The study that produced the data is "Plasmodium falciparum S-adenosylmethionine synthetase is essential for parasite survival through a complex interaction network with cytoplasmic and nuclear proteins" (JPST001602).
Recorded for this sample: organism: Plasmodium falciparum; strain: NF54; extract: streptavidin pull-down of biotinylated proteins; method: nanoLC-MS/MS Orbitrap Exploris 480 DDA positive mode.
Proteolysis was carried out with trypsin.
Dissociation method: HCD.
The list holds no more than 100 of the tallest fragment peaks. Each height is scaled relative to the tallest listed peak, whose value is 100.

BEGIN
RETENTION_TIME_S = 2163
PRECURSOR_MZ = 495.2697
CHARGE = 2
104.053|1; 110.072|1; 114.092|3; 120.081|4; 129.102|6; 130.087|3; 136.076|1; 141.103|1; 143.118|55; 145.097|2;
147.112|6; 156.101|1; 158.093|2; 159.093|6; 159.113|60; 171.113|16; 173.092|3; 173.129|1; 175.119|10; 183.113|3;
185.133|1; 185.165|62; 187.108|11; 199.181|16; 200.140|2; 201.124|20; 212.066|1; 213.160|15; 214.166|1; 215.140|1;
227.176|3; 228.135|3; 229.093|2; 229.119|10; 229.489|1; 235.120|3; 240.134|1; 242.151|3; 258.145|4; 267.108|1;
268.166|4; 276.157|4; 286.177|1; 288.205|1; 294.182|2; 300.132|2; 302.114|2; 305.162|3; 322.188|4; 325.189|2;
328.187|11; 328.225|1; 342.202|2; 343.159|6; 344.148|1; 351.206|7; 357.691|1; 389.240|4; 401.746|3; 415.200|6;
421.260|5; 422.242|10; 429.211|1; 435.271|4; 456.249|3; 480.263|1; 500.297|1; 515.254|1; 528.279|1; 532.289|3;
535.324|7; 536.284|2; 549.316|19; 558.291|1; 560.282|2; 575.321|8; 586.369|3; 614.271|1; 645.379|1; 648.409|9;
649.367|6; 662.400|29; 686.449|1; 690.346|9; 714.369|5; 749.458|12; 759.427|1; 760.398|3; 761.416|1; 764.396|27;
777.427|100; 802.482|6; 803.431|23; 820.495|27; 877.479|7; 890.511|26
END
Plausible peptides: {"SVLDWLEK": "99%"}
Molecular formula: C46H72N10O14 | Calculated monoisotopic mass: 988.5229 Da | Mass error: +1.9 ppm | Backbone bonds with an ion: 6 of 7 | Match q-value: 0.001 | Residues the ladder does not order: S1-V2
Interpreted peaks: a2 at 159.113; y6 at 803.431; b2 at 187.108; y5 at 690.346; y4 at 575.321; Imm-W at 159.093; y1-H2O at 129.102; y1 at 147.112; y2 at 276.157; y3 at 389.240; y2-H2O at 258.145; y1-NH3 at 130.087; y4-NH3 at 558.291
Probable co-eluting peptide: VLDINLFR (2+, m/z 495.29): y1 at 175.119; b2 at 213.160; y2 at 322.188; b3 at 328.187; y3 at 435.271; y4 at 549.316; y5 at 662.400; y6 at 777.427; y7 at 890.511